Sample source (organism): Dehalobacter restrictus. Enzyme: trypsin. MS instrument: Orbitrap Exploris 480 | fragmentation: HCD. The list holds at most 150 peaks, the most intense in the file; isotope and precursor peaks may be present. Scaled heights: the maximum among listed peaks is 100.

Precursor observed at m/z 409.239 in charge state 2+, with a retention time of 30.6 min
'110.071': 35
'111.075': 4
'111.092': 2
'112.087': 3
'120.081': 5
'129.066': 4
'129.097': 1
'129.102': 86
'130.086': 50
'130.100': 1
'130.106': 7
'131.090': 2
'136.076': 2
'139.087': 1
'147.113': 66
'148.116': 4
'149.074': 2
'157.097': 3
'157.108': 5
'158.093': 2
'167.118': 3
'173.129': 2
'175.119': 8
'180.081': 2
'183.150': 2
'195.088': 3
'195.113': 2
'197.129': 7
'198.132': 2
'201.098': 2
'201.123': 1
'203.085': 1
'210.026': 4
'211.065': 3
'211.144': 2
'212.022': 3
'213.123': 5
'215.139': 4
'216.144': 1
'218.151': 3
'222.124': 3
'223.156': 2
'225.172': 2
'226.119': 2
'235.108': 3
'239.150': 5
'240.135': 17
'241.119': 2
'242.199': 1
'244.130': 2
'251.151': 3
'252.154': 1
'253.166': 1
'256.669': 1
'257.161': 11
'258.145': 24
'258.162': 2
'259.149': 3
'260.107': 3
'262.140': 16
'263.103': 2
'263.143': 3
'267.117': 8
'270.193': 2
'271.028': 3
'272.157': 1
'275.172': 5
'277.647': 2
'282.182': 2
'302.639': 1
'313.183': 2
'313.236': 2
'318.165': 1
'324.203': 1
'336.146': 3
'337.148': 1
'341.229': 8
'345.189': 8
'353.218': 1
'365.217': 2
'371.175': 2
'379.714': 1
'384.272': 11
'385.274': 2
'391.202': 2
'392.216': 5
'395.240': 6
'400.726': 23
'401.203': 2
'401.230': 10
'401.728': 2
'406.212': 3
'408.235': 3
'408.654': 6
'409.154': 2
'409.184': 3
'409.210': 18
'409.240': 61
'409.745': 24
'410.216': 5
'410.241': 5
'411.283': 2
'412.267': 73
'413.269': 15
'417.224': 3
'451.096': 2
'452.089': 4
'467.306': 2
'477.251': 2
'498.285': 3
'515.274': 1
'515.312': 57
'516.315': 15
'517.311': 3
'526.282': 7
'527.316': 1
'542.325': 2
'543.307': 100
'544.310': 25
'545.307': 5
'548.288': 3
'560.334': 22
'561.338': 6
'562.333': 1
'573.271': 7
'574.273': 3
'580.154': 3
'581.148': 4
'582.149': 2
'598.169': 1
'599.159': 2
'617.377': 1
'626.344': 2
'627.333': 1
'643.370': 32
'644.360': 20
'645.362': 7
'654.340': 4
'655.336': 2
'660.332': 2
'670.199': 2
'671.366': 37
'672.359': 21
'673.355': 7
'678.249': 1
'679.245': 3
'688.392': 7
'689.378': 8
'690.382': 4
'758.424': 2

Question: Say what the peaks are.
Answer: 147.113 [y1]; 275.172 [y2]; 406.212 [y3]; 477.251 [y4]; 548.288 [y5]; 270.193 [b2]; 341.229 [b3]; 412.267 [b4]; 543.307 [b5]; 272.157 [b5^2+]; 671.366 [b6]; 129.102 [y1-H2O]; 130.086 [y1-NH3]; 257.161 [y2-H2O]; 258.145 [y2-NH3]; 253.166 [b2-NH3]; 324.203 [b3-NH3]; 395.240 [b4-NH3]; 526.282 [b5-NH3]; 654.340 [b6-NH3]; 242.199 [a2]; 313.236 [a3]; 384.272 [a4]; 515.312 [a5]; 643.370 [a6]; 400.726 [precursor-NH3^2+]; 409.240 [precursor^2+]; 203.085 [AM internal]; 260.107 [MQ internal]; 112.087 [imm. R-NH3]; 130.106 [y1-H2O 13C]; 131.090 [y1-NH3 13C]; 148.116 [y1 13C]; 258.162 [y2-H2O 13C]; 259.149 [y2-NH3 13C]; 385.274 [a4 13C]; 401.230 [precursor-NH3^2+ 13C]; 401.728 [precursor-NH3^2+ 13C2]; 409.745 [precursor^2+ 13C]; 413.269 [b4 13C]; 516.315 [a5 13C]; 544.310 [b5 13C]

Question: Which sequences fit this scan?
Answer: RIAAMQK [high]

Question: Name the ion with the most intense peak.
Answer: The signal at m/z 543.307 corresponds to b5, namely the first 5 residues (RIAAM), charge 1+.

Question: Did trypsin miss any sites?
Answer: missed=1; after R1.